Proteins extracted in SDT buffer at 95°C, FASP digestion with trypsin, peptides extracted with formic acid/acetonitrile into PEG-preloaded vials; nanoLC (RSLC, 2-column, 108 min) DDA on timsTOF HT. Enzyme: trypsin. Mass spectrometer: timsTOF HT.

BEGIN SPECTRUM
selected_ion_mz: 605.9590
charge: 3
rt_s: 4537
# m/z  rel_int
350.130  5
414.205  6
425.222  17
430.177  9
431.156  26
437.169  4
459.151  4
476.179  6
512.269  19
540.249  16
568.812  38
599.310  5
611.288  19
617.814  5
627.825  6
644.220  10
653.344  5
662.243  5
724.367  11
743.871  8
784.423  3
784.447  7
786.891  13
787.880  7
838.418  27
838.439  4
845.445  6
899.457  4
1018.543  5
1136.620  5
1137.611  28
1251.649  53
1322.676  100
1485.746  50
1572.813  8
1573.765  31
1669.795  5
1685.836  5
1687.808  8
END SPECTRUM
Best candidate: ENSYADIK(cam)NLADFMK
Match probability: 90%
Formula: C79H122N20O27S
Calculated mass: 1814.8509 Da
Mass error: +2.3 ppm
Share of listed intensity explained: 66%
Bond coverage: 11 of 14
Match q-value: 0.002
Measured neutral mass: 1814.855 Da
Residues the ladder does not order: E1-N2, F13-K15
Fragment matches:
* 1322.68 = y11+
* 1251.65 = y10+
* 1485.75 = y12+
* 568.81 = y9++
* 838.42 = y7+
* 512.27 = y8++
* 611.29 = y5+
* 425.22 = y3+
* 540.25 = y4+
* 786.89 = y13++
* 724.37 = y6+
* 476.18 = b4-H2O+
* 1669.80 = y14-NH3+
* 1136.62 = y9+
* 662.24 = b6-H2O+
* 617.81 = y10-NH3++
* 437.17 = internal-SYAD